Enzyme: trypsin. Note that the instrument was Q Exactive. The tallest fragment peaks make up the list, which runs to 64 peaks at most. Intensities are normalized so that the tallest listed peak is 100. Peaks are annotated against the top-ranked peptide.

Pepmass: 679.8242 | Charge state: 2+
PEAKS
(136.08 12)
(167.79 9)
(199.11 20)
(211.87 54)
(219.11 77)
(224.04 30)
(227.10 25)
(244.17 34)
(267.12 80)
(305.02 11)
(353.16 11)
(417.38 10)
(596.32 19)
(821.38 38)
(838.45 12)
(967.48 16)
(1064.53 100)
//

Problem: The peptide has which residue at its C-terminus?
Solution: The residue is lysine (K).

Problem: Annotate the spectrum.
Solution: {"y_2 +PK": 244.17, "y_5 +SHQ": 596.32, "y_7 +EL": 838.45, "y_8 +E": 967.48, "y_9 +P": 1064.53, "a_2": 267.12, "internal-PE-CO": 199.11, "internal-PE": 227.10, "internal-SHQ": 353.16, "immonium Y": 136.08}

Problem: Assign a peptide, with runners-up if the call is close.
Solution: YMPEELSHQPK
Est. probability: 99%

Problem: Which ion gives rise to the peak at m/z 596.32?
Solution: Assignment for m/z 596.32: y_5, i.e. the last 5 residues (SHQPK), charge 1+.

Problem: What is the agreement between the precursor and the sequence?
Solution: Calculated m/z 679.8241 implies an error of +0.2 ppm.

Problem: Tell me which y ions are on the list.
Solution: y2, y5, y7, y8 and y9.

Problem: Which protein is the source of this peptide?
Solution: Asparagine synthetase [glutamine-hydrolyzing] 1 (asnB, P54420), residues 617 to 627.